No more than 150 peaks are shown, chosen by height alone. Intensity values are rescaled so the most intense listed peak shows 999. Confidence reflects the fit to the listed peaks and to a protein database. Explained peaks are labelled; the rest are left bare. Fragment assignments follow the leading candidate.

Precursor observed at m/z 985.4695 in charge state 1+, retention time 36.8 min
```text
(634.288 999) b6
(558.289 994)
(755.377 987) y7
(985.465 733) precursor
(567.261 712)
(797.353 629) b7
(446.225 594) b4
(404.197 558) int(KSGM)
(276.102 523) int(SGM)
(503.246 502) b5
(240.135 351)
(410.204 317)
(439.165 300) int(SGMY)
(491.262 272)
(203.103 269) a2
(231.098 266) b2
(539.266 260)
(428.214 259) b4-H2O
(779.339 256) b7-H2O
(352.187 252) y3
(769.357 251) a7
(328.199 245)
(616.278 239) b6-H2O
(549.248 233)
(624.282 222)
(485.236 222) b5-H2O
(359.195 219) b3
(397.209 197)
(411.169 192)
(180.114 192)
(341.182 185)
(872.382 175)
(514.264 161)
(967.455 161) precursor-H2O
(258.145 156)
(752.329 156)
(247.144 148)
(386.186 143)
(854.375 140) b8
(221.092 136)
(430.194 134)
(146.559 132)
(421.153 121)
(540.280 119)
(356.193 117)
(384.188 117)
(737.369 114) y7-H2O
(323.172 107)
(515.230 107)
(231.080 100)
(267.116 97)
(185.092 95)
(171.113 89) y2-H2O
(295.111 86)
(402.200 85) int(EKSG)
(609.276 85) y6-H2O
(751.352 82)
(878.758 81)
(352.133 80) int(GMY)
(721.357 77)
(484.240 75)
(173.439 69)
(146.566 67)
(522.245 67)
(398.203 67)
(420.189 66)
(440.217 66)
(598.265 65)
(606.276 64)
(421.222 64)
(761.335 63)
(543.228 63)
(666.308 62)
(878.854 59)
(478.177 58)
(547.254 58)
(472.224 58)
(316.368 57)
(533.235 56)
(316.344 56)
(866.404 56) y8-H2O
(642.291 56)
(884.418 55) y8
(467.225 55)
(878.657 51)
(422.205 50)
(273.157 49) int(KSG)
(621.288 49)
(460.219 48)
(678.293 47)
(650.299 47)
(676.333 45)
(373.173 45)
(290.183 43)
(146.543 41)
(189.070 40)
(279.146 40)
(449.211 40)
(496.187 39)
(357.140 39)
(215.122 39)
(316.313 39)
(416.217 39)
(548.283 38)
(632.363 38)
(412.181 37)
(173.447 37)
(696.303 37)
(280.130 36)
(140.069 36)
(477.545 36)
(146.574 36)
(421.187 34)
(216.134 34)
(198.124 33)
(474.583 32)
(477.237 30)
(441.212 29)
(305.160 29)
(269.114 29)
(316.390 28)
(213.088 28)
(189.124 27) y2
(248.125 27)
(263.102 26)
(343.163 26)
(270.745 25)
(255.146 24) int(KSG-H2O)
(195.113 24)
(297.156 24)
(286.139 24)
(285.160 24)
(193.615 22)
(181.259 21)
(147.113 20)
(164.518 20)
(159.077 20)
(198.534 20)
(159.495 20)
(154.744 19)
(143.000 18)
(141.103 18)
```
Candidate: TEKSGMYGI
Estimated probability: 99%
Alternative assignments: none found
Modifications: none
Calculated monoisotopic mass: 984.4586 Da
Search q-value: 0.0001
Taxon: Homo sapiens
Neutral mass: 984.462 Da
Residues the ladder does not order: none

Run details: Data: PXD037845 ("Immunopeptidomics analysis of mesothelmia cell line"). This one is from Homo sapiens. Protease treatment was omitted before the peptides were measured. Source instrument: Orbitrap Fusion.